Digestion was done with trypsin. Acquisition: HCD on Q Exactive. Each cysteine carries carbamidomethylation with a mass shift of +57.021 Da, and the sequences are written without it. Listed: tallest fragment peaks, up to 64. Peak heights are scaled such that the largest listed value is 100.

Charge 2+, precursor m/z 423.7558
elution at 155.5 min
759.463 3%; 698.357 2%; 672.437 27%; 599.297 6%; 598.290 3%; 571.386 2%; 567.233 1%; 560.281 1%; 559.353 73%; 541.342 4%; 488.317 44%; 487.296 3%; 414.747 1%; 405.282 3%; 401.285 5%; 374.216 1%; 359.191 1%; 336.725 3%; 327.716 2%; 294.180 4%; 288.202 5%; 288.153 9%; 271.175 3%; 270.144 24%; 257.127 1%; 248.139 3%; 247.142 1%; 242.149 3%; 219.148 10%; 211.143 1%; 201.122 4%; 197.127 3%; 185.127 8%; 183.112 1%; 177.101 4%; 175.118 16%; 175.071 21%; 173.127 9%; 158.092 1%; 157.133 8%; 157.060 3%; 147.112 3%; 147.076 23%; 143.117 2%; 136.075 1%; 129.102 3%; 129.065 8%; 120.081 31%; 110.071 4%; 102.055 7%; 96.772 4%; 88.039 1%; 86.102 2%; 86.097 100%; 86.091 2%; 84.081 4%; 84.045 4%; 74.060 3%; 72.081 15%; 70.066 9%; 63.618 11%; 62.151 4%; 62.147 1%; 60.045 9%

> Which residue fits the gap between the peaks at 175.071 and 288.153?
A residue mass of 113.084, that of leucine or isoleucine (L/I), matches the observed gap of 113.082.

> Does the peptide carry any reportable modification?
No, nothing to report.

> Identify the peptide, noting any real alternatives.
SSLASLLR
Certainty: very strong

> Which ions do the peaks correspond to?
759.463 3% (y(7)); 698.357 2% (unknown); 672.437 27% (y(6)); 599.297 6% (unknown); 598.290 3% (unknown); 571.386 2% (unknown); 567.233 1% (unknown); 560.281 1% (unknown); 559.353 73% (y(5)); 541.342 4% (y(5)-18); 488.317 44% (y(4)); 487.296 3% (unknown); 414.747 1% (prec-18(2+)); 405.282 3% (unknown); 401.285 5% (y(3)); 374.216 1% (unknown); 359.191 1% (b(4)); 336.725 3% (y(6)(2+)); 327.716 2% (y(6)-18(2+)); 294.180 4% (unknown); 288.202 5% (y(2)); 288.153 9% (b(3)); 271.175 3% (y(2)-17); 270.144 24% (b(3)-18); 257.127 1% (unknown); 248.139 3% (unknown); 247.142 1% (unknown); 242.149 3% (unknown); 219.148 10% (unknown); 211.143 1% (unknown); 201.122 4% (internal SL); 197.127 3% (unknown); 185.127 8% (internal LA); 183.112 1% (internal SL-18); 177.101 4% (unknown); 175.118 16% (y(1)); 175.071 21% (b(2)); 173.127 9% (internal SL-28); 158.092 1% (y(1)-17); 157.133 8% (internal LA-28); 157.060 3% (b(2)-18); 147.112 3% (unknown); 147.076 23% (a(2)); 143.117 2% (unknown); 136.075 1% (unknown); 129.102 3% (unknown); 129.065 8% (unknown); 120.081 31% (unknown); 110.071 4% (unknown); 102.055 7% (unknown); 96.772 4% (unknown); 88.039 1% (unknown); 86.102 2% (unknown); 86.097 100% (imm. L/I); 86.091 2% (unknown); 84.081 4% (unknown); 84.045 4% (unknown); 74.060 3% (unknown); 72.081 15% (unknown); 70.066 9% (unknown); 63.618 11% (unknown); 62.151 4% (unknown); 62.147 1% (unknown); 60.045 9% (a(1))

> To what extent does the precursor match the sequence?
That is an error of 0.0 ppm, since the calculated m/z is 423.7558.

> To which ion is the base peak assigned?
You are looking at imm. L/I at m/z 86.097, which corresponds to the immonium ion of leucine or isoleucine.

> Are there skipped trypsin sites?
Missed cleavages: none.